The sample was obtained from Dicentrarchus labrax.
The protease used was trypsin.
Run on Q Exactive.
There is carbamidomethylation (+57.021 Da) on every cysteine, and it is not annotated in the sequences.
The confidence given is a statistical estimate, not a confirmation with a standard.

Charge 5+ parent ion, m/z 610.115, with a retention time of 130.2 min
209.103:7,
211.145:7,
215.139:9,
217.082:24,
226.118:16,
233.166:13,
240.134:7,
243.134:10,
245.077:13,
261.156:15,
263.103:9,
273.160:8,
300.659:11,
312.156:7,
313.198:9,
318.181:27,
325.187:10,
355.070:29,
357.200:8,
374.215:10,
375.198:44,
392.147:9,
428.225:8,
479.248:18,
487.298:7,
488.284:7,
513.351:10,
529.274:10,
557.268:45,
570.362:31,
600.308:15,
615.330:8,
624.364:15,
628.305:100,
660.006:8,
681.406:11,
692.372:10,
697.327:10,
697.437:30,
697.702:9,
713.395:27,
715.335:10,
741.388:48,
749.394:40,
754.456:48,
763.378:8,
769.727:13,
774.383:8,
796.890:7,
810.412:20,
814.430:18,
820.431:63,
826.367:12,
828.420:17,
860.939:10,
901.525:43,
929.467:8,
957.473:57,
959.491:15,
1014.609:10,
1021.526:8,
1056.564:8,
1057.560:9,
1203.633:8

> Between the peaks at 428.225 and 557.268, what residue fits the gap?
The match is glutamate (E): gap 129.043, residue mass 129.043.

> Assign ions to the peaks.
  261.156 y2
  318.181 y3
  375.198 y4
  488.284 y5
  692.372 y7
  749.394 y8
  820.431 y9
  479.248 y10^2
  1056.564 y11
  1203.633 y12
  313.198 b3
  428.225 b4
  557.268 b5
  628.305 b6
  741.388 b7
  828.420 b8
  929.467 b27^3
  810.412 b8-H2O
  529.274 a5
  600.308 a6
  713.395 a7
  209.103 HA internal
  215.139 EL-CO internal
  217.082 SE internal
  243.134 EL internal
  245.077 DE internal
  1057.560 y11 isotope

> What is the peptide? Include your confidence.
GVRDEALSELSGIKDCIFVHAGGFIGGNK
Estimated probability: 99%
Could also be: none close

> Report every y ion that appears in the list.
y2, y3, y4, y5, y7, y8, y9, y10, y11 and y12.